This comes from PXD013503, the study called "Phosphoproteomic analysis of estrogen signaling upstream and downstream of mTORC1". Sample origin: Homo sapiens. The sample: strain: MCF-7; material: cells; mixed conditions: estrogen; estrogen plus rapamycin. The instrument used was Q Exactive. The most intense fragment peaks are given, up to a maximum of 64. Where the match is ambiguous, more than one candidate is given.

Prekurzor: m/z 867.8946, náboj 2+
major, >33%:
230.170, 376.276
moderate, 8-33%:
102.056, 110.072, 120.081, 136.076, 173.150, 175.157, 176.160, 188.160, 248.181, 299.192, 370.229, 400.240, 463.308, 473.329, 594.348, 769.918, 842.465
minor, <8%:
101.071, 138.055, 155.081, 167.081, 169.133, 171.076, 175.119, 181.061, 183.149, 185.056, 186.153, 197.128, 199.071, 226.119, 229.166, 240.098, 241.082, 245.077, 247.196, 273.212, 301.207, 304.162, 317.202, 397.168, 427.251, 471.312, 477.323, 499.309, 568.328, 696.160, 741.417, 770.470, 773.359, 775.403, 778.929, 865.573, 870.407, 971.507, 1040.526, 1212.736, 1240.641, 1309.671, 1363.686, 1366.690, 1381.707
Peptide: (+229.16)-S(+79.97)TVS(+79.97)ETFMSK(+229.16) (highly likely, 95%)
Calculated mass: 1733.7754 Da | Order not shown by the fragments: T2-S4
Peak labels: 230.170 (whole tag), 376.276 (y1), 463.308 (y2), 594.348 (y3), 400.240 (b2-H3PO4), 102.056 (immonium E), 120.081 (immonium F), 842.465 (y5), 397.168 (b1), 741.417 (y4), 1040.526 (y7-H3PO4), 499.309 (b3-H3PO4), 971.507 (y6), 1240.641 (y9-H3PO4)